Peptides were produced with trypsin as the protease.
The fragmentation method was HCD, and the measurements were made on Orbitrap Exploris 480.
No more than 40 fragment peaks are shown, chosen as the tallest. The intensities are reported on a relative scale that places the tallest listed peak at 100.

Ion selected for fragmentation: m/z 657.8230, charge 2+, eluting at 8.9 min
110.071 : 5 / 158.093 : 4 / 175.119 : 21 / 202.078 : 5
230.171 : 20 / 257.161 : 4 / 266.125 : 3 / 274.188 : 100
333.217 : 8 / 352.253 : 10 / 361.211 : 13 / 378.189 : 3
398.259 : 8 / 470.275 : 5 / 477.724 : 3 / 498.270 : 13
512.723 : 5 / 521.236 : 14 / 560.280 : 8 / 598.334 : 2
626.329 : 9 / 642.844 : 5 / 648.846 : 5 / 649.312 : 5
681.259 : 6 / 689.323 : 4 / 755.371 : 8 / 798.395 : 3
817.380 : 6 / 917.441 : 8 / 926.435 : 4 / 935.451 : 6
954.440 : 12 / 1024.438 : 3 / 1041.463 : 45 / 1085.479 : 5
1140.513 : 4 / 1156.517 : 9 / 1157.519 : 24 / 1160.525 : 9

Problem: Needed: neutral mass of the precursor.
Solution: It comes to 1313.631 Da, via (m/z − 1.00728) × 2.

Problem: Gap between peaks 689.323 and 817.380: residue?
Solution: Taking the difference yields 128.057, in agreement with glutamine (Q), residue mass 128.059.

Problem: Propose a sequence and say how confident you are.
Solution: [TMT6plex]-MHQEGNDVR - 0.99

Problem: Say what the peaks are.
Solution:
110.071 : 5 H immonium / 158.093 : 4 y1-NH3 / 175.119 : 21 y1 / 202.078 : 5 none
230.171 : 20 tag ion / 257.161 : 4 y2-NH3 / 266.125 : 3 internal HQ / 274.188 : 100 y2
333.217 : 8 a1 / 352.253 : 10 none / 361.211 : 13 b1 / 378.189 : 3 b4++
398.259 : 8 none / 470.275 : 5 a2 / 477.724 : 3 y8++ / 498.270 : 13 b2
512.723 : 5 b7-NH3++ / 521.236 : 14 b7++ / 560.280 : 8 y5 / 598.334 : 2 a3
626.329 : 9 b3 / 642.844 : 5 none / 648.846 : 5 none / 649.312 : 5 precursor-NH3++
681.259 : 6 none / 689.323 : 4 y6 / 755.371 : 8 b4 / 798.395 : 3 none
817.380 : 6 y7 / 917.441 : 8 none / 926.435 : 4 b6 / 935.451 : 6 none
954.440 : 12 y8 / 1024.438 : 3 b7-NH3 / 1041.463 : 45 b7 / 1085.479 : 5 none
1140.513 : 4 none / 1156.517 : 9 none / 1157.519 : 24 none / 1160.525 : 9 none

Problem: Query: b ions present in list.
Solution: b1, b2, b3, b4, b6 and b7.

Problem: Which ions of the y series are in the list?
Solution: y1, y2, y5, y6, y7 and y8.

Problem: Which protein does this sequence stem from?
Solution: starch synthase (EU348_14985, A0A411DPX3, Chryseobacterium indologenes), residues 33 to 41; it is shared, with other genes numbering 3.